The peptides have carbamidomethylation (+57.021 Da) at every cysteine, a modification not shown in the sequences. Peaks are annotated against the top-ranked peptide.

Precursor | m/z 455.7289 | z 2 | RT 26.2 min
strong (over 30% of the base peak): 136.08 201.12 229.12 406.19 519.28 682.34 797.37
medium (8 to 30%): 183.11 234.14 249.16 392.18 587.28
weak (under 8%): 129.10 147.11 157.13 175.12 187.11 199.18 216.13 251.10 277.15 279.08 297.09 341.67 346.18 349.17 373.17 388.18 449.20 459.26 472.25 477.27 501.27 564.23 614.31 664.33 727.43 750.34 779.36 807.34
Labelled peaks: y1 at 147.11, y2 at 234.14, y3 at 349.17, y4 at 406.19, y5 at 519.28, y6 at 682.34, y6++ at 341.67, y7 at 797.37, b2 at 229.12, b3 at 392.18, y1-H2O at 129.10, y2-H2O at 216.13, y4-H2O at 388.18, y5-H2O at 501.27, y6-H2O at 664.33, y7-H2O at 779.36, a2 at 201.12, int(YI-CO) at 249.16, int(YI) at 277.15, int(IGDS) at 373.17, int(DYIG) at 449.20, imm. Y at 136.08
Assignment: LDYIGDSK
How sure: 99%
Other possibilities: -
Mods: none | Calculated monoisotopic mass: 909.4444 Da | Bonds covered: 7 of 7 | Residues whose order the peaks leave open: none

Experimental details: The sample: run type: standard. Fragmentation = HCD. Sample: chemically synthesised peptides.